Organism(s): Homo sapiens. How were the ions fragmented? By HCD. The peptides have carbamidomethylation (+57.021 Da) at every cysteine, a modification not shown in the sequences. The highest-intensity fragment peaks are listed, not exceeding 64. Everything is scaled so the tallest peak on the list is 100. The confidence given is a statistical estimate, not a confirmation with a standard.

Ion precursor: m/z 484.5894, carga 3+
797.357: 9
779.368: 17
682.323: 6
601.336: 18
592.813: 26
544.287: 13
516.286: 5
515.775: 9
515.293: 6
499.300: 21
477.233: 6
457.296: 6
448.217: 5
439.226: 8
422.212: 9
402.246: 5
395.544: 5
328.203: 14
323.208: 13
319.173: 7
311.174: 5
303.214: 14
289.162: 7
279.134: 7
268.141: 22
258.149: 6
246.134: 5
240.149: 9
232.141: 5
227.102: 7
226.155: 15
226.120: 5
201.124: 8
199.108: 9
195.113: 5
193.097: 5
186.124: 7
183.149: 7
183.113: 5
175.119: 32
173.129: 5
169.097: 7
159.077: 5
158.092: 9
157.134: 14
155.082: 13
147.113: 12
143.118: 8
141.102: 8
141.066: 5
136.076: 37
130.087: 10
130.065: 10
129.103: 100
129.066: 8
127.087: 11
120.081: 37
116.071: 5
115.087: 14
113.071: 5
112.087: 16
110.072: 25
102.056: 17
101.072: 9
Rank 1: [Gln->pyro-Glu]-QRPGPYDRPIGGR
Probability: 0.99
Also possible: nothing close
Chemical formula: C63H98N22O18 | Theoretical neutral mass: 1450.7429 Da | Precursor mass error: +2.4 ppm | Bonds covered: 9 of 12 | Protein: Heterogeneous nuclear ribonucleoprotein H3 (HNRNPH3, P31942) | Protein positions: 109-121 | Order not fixed by the main ion series: Q1-R2, P5-D7
Interpreted peaks: imm Q 101.072; imm R-17 112.087; imm Y 136.076; y1-17 158.092; y1 175.119; y2 232.141; a2 240.149; b2 268.141; y3 289.162; y6^2 328.203; y11^3 395.544; y4 402.246; b4 422.212; b8^2 477.233; y5 499.300; y9^2 515.775; y10^2 544.287; y11^2 592.813; b7 797.357